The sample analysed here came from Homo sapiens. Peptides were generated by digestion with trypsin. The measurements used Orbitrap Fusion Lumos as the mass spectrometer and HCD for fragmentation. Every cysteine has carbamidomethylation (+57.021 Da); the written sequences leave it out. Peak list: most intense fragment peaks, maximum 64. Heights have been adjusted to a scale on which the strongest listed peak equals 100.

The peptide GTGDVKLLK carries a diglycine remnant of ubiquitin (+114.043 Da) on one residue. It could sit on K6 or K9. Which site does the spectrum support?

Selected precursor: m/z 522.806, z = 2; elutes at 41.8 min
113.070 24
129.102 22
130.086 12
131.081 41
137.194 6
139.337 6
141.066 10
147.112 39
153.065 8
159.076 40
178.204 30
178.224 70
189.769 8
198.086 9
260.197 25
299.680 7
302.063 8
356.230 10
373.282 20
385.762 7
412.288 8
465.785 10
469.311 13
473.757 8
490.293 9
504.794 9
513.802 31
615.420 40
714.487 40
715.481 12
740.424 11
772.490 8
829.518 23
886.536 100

GTGDVK[+114.0429]LLK, modified at K6. It is K6, and not K9, that fits y1 at 147.112, y2 at 260.197 and y3 at 373.282.

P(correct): 99%
Assigned peaks: y1 +K (147.112), y2 +L (260.197), y3 +L (373.282), y4 +K[+114.0429] (615.420), y5 +V (714.487), y6 +D (829.518), y7 +G (886.536), b2 +GT (159.076), y1-H2O (129.102), y1-NH3 (130.086), b2-H2O (141.066), b3-H2O (198.086), a2 (131.081), p-H2O²⁺ (513.802), int. K[+114.0429]L (356.230), int. K[+114.0429]LL (469.311)